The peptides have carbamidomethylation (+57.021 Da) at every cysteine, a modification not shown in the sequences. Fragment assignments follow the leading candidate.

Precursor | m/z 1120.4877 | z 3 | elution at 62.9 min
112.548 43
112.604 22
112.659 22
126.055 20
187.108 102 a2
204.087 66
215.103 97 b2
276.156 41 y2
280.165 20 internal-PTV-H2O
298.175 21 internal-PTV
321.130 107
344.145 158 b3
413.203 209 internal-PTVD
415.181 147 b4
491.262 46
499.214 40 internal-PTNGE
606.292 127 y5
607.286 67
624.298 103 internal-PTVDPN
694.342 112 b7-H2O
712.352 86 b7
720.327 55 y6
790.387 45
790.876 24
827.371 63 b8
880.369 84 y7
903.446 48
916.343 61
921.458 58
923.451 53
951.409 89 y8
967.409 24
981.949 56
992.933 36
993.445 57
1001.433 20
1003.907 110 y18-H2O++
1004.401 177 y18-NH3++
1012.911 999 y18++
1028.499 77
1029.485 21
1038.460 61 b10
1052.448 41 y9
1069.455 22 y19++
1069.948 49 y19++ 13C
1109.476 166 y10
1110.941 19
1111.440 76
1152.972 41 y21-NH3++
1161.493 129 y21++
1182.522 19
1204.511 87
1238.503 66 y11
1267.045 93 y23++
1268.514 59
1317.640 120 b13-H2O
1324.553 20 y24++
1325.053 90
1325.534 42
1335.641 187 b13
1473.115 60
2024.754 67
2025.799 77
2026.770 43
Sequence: DVEAPTVDPNPSIPTNGECQEGTACNGCLEK, 0.99
PTMs: only the fixed ones
Formula: C135H215N39O55S3
Calculated monoisotopic mass: 3358.4388 Da
Intensity explained: 70%
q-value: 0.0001
Taxon: Rattus norvegicus

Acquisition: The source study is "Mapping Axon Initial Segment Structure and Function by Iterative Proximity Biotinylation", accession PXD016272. Biological source: Rattus norvegicus. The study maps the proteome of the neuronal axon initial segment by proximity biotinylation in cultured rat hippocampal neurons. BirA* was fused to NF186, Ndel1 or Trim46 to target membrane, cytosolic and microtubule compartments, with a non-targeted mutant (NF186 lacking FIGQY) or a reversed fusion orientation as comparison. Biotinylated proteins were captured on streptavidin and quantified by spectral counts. Proteins were proteolysed with trypsin. Which fragmentation method? HCD.